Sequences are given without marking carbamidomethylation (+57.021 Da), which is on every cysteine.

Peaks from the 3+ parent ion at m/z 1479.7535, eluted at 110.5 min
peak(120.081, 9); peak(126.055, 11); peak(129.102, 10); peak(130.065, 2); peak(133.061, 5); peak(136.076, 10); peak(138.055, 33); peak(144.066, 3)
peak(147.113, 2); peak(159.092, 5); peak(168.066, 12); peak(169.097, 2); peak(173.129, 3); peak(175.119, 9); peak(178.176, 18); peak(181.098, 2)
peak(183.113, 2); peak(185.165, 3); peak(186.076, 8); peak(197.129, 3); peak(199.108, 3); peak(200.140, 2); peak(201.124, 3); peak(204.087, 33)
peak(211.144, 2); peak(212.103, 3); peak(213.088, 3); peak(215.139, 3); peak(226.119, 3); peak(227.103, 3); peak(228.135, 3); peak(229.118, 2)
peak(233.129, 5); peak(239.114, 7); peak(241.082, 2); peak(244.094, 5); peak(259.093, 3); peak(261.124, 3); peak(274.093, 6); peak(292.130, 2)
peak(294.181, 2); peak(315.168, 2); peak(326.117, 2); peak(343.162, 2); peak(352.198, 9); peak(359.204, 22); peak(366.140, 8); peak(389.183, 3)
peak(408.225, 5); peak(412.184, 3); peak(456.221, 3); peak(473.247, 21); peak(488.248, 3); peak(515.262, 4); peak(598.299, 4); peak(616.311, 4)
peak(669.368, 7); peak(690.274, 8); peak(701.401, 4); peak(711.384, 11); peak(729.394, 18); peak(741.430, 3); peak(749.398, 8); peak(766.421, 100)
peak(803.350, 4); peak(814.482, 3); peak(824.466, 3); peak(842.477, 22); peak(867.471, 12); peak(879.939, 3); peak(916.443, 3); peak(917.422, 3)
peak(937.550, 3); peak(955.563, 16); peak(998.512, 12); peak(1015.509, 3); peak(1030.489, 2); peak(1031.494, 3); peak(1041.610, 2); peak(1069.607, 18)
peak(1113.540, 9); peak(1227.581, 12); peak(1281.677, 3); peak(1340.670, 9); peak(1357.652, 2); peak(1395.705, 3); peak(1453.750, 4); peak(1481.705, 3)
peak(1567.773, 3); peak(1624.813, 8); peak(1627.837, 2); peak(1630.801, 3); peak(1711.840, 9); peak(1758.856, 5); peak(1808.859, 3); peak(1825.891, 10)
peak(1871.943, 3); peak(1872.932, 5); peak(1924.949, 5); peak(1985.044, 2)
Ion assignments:
ion	m/z
y1	175.119
y3	359.204
y4	473.247
y6	669.368
y7	766.421
y8	867.471
y9	998.512
y10	1113.540
y11	1227.581
y12	1340.670
y13	1453.750
y15	1624.813
y16	1711.840
y17	1825.891
y18	1924.949
b2	239.114
b3	352.198
b4	515.262
b5	616.311
b6	729.394
b7	842.477
b8	955.563
b9	1069.607
b11	1281.677
b15^2	879.939
b16	1871.943
b17	1985.044
y4-17	456.221
y7-17	749.398
y17-17	1808.859
b5-18	598.299
b6-18	711.384
b7-18	824.466
b8-18	937.550
a6	701.401
a7	814.482
a9	1041.610
int. TP-18	181.098
int. PV	197.129
int. TP	199.108
int. LN-28	200.140
int. NP	212.103
int. PD	213.088
int. TL	215.139
int. LN	228.135
int. DQ	244.094
int. PPV	294.181
int. QSV	315.168
int. VDQ	343.162
int. PPVN	408.225
int. PDNSFE	690.274
F immonium	120.081
Y immonium	136.076
b16+i	1872.932
Assignment: THLYTLILNPDNSFEILVDQSVVNSGNLLNDMTPPVNPSR
Confidence in the match: 99%
Mods: none; Monoisotopic mass: 4436.2322 Da; Precursor error: +1.5 ppm; Intensity explained: 66%; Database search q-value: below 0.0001; Measured neutral mass: 4436.239 Da; Stretches of unproven order: T1-H2, P10-D11, N12-E15, V18-V22, G26-N27, P35-V36, P38-S39

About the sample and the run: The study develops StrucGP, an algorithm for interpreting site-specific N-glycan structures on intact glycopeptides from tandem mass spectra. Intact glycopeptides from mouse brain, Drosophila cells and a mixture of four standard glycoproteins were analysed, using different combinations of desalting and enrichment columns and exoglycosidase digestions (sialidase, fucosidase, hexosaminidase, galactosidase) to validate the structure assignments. Digestion was done with trypsin. Spectra were recorded on Orbitrap Fusion Lumos using HCD fragmentation.